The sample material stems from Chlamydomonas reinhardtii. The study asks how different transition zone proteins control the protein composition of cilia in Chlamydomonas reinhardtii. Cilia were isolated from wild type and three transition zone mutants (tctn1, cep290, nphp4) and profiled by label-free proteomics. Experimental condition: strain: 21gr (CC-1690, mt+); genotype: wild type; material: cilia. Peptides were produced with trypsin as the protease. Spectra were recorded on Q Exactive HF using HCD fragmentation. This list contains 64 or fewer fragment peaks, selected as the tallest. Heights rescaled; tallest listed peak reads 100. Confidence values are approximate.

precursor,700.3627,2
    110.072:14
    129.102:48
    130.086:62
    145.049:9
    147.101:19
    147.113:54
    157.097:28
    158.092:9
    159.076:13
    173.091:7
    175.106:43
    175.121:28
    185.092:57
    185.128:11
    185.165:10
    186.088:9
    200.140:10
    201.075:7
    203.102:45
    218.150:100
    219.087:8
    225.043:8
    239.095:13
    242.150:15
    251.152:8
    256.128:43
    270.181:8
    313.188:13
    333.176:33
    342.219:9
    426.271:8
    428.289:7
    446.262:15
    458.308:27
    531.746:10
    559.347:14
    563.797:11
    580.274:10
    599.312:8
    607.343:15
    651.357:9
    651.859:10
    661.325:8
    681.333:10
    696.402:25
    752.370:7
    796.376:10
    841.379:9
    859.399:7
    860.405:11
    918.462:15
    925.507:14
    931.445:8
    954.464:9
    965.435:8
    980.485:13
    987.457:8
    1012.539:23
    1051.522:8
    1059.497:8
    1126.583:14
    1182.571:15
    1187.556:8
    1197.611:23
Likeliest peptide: TTANSTQHLIDAK (firm, 99%)
Matched intensity: 63%; Backbone bonds with an ion: 10 of 12; From protein: AAA+ ATPase domain-containing protein (CHLRE_02g107050v5, A0A2K3E2P7); Position in protein: 2134-2146; Taxon: Chlamydomonas reinhardtii; Precursor neutral mass: 1398.711 Da
Peaks accounted for:
    110.072:14 (H immonium)
    129.102:48 (y1-H2O)
    130.086:62 (y1-NH3)
    145.049:9 (unknown)
    147.101:19 (unknown)
    147.113:54 (y1)
    157.097:28 (unknown)
    158.092:9 (internal-AN-CO)
    159.076:13 (unknown)
    173.091:7 (internal-TA)
    175.106:43 (a2)
    175.121:28 (unknown)
    185.092:57 (b2-H2O)
    185.128:11 (unknown)
    185.165:10 (unknown)
    186.088:9 (internal-AN)
    200.140:10 (y2-H2O)
    201.075:7 (unknown)
    203.102:45 (b2)
    218.150:100 (y2)
    219.087:8 (unknown)
    225.043:8 (unknown)
    239.095:13 (unknown)
    242.150:15 (unknown)
    251.152:8 (internal-HL)
    256.128:43 (b3-H2O)
    270.181:8 (unknown)
    313.188:13 (unknown)
    333.176:33 (y3)
    342.219:9 (unknown)
    426.271:8 (unknown)
    428.289:7 (unknown)
    446.262:15 (y4)
    458.308:27 (unknown)
    531.746:10 (unknown)
    559.347:14 (y5)
    563.797:11 (y10 2+)
    580.274:10 (unknown)
    599.312:8 (y11 2+)
    607.343:15 (unknown)
    651.357:9 (unknown)
    651.859:10 (unknown)
    661.325:8 (unknown)
    681.333:10 (unknown)
    696.402:25 (y6)
    752.370:7 (unknown)
    796.376:10 (unknown)
    841.379:9 (b8)
    859.399:7 (unknown)
    860.405:11 (unknown)
    918.462:15 (unknown)
    925.507:14 (y8)
    931.445:8 (unknown)
    954.464:9 (b9)
    965.435:8 (unknown)
    980.485:13 (unknown)
    987.457:8 (unknown)
    1012.539:23 (y9)
    1051.522:8 (unknown)
    1059.497:8 (unknown)
    1126.583:14 (y10)
    1182.571:15 (b11)
    1187.556:8 (unknown)
    1197.611:23 (y11)